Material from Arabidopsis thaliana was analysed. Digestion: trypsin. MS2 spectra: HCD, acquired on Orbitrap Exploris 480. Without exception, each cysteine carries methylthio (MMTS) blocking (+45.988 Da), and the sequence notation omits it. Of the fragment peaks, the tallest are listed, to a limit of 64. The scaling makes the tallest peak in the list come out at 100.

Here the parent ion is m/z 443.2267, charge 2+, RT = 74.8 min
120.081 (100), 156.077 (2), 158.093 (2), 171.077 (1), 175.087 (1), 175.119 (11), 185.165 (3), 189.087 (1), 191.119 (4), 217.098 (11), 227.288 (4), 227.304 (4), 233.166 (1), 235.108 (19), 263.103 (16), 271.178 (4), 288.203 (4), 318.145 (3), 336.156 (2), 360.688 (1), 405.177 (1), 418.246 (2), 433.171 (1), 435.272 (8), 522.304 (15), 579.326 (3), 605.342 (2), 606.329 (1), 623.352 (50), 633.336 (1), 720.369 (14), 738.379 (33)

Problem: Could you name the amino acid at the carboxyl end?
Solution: Arginine (R).

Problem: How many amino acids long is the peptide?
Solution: A total of 7 residues.

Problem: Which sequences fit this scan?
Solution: FDTSFLR
ID confidence: very high

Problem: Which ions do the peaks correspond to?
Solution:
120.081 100 imm. F
156.077 2 unassigned
158.093 2 y1-NH3
171.077 1 int. TS-H2O
175.087 1 unassigned
175.119 11 y1
185.165 3 unassigned
189.087 1 int. TS
191.119 4 unassigned
217.098 11 unassigned
227.288 4 unassigned
227.304 4 unassigned
233.166 1 unassigned
235.108 19 a2
263.103 16 b2
271.178 4 y2-NH3
288.203 4 y2
318.145 3 unassigned
336.156 2 a3
360.688 1 y6-H2O(2+)
405.177 1 unassigned
418.246 2 y3-NH3
433.171 1 b4-H2O
435.272 8 y3
522.304 15 y4
579.326 3 unassigned
605.342 2 y5-H2O
606.329 1 y5-NH3
623.352 50 y5
633.336 1 unassigned
720.369 14 y6-H2O
738.379 33 y6

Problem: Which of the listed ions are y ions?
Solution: y1, y2, y3, y4, y5 and y6.

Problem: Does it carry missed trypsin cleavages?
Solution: No missed cleavages.